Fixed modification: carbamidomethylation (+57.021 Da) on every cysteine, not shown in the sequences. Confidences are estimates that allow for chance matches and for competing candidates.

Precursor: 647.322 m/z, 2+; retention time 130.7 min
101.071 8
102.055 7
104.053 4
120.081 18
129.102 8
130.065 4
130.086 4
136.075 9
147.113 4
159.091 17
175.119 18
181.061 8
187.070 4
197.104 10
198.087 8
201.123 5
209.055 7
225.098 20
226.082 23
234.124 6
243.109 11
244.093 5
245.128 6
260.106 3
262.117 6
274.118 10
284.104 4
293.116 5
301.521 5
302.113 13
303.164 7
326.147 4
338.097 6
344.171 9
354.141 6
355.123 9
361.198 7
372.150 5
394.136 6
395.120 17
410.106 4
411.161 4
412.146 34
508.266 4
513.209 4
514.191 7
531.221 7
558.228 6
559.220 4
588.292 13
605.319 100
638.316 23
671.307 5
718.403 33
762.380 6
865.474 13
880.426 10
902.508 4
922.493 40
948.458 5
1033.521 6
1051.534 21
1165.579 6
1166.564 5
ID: QNEGFLPFWR (0.99)
PTMs: none
Chemical formula: C62H84N16O15
Monoisotopic mass: 1292.6302 Da
Bonds covered: 9 of 9
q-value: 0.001
Observed mass: 1292.629 Da
Residues the ladder does not order: none
Peaks accounted for:
ion	m/z
a1	101.071
E immonium	102.055
F immonium	120.081
W immonium	159.091
y1	175.119
internal EG	187.070
b2-H2O	225.098
b2-NH3	226.082
b2	243.109
internal NE	244.093
internal PF	245.128
y2-NH3	344.171
b3-H2O	354.141
b3-NH3	355.123
y2	361.198
b3	372.150
b4-H2O	411.161
b4-NH3	412.146
y3	508.266
b5-H2O	558.228
b5-NH3	559.220
y4-NH3	588.292
y4	605.319
parent-H2O++	638.316
y5	718.403
y6	865.474
y7	922.493
y8-H2O	1033.521
y8	1051.534
y9	1165.579

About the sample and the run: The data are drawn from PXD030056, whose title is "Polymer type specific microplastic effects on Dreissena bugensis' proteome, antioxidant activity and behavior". The sample comes from Dreissena rostriformis bugensis. enzyme=trypsin. The measurements were made on Q Exactive HF-X.